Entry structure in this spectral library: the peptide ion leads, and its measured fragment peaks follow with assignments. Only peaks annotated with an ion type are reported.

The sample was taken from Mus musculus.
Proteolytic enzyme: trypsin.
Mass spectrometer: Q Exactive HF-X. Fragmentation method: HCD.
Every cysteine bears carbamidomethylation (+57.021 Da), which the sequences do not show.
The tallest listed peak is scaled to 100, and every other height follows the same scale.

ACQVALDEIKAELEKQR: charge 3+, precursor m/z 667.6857
133.043:9 [immonium C(cam)]; 175.119:23 [y_1]; 200.139:17 [KA internal]; 204.080:27 [a_2]; 228.133:12 [QV internal]; 232.074:60 [b_2]; 245.076:12 [DE internal]; 289.095:20 [CQ internal]; 299.170:10 [QVA internal]; 300.153:11 [ALD internal];
358.160:12 [LDE internal]; 360.131:33 [b_3]; 388.165:7 [CQV internal]; 429.196:16 [ALDE internal]; 431.272:16 [y_3]; 459.199:9 [b_4]; 501.292:13 [y_8(2+)]; 557.830:9 [y_9(2+)]; 560.313:14 [y_4]; 613.348:7 [y_10-H2O(2+)];
622.353:20 [y_10(2+)]; 673.397:18 [y_5]; 679.866:22 [y_11(2+)]; 736.406:29 [y_12(2+)]; 771.925:100 [y_13(2+)]; 777.382:9 [b_14-NH3(2+)]; 802.441:22 [y_6]; 821.460:71 [y_14(2+)]; 873.476:53 [y_7]; 876.485:20 [y_15-H2O(2+)];
876.979:52 [y_15-NH3(2+)]; 885.488:42 [y_15(2+)]; 1001.570:41 [y_8]; 1114.648:16 [y_9]; 1243.699:8 [y_10]; 1358.718:12 [y_11]
Confidence: confident

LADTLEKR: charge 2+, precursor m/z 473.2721
157.134:60 [a_2]; 159.076:3 [AD-CO internal]; 175.119:27 [y_1]; 185.129:37 [b_2]; 187.071:3 [AD internal]; 189.086:2 [DT-CO internal]; 217.081:6 [DT internal]; 270.109:2 [ADT-H2O internal]; 273.173:2 [y_4(2+)]; 286.188:2 [y_2-NH3];
288.118:5 [ADT internal]; 300.155:9 [b_3]; 303.213:37 [y_2]; 323.697:15 [y_5(2+)]; 372.205:3 [y_6-H2O(2+)]; 381.210:20 [y_6(2+)]; 383.192:2 [b_4-H2O]; 401.203:2 [b_4]; 407.724:7 [y_7-H2O(2+)]; 415.233:2 [y_3-NH3];
416.730:31 [y_7(2+)]; 432.256:19 [y_3]; 464.264:4 [prec-H2O(2+)]; 545.341:29 [y_4]; 646.387:46 [y_5]; 743.409:7 [y_6-H2O]; 744.394:9 [y_6-NH3]; 761.415:100 [y_6]; 814.444:7 [y_7-H2O]; 832.453:50 [y_7]
Confidence: confident

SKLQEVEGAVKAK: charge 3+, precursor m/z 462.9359
129.065:5 [GA internal]; 129.102:100 [y_1-H2O]; 130.086:6 [y_1-NH3]; 147.113:9 [y_1]; 201.124:7 [y_2-NH3]; 216.134:18 [b_2]; 218.150:15 [y_2]; 228.134:5 [GAV internal]; 228.170:10 [VK internal]; 240.098:5 [QE-H2O internal];
242.150:17 [LQ internal]; 258.108:13 [QE internal]; 287.190:10 [y_6(2+)]; 293.664:5 [b_5(2+)]; 311.208:9 [b_3-H2O]; 328.234:7 [y_3-H2O]; 329.216:6 [b_3]; 342.705:17 [y_7-H2O(2+)]; 346.245:27 [y_3]; 357.176:8 [QEV internal];
371.193:15 [LQE internal]; 440.254:9 [b_4-NH3]; 445.314:18 [y_4]; 457.277:8 [b_4]; 516.351:6 [y_5]; 520.788:8 [y_10-H2O(2+)]; 521.283:7 [b_10(2+)]; 568.311:8 [b_5-H2O]; 569.294:16 [b_5-NH3]; 573.372:52 [y_6];
586.322:33 [b_5]; 668.368:5 [b_6-NH3]; 684.403:17 [y_7-H2O]; 702.413:34 [y_7]; 930.524:8 [y_9]
Confidence: confident